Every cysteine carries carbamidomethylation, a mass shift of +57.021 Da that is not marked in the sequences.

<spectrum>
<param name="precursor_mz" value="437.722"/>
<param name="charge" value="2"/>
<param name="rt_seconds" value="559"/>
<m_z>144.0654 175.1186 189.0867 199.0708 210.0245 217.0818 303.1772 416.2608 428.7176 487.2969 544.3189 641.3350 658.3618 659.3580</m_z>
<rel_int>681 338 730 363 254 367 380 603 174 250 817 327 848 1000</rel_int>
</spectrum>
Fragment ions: y1 = 175.1186; y2 = 303.1772; y3 = 416.2608; y4 = 487.2969; y5 = 544.3189; y6 = 658.3618; b2 = 217.0818; y6-NH3 = 641.3350; b2-H2O = 199.0708; a2 = 189.0867; precursor-H2O++ = 428.7176
Candidates, best first:
1) DTNGALQR (almost certain)
PTMs: none; Explained intensity: 73%; Bond coverage: 6 of 7; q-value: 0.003; Neutral mass: 873.429 Da

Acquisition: Metaproteomic analysis of biological traces recovered from historical garments to identify proteins from humans, microbes and other organisms. Thirteen textile samples were analysed. The sample: material: biological traces on historical clothing; extract: SDS-PAGE single band, trypsin digest. Proteolysis was carried out with trypsin. Instrument: Orbitrap Astral.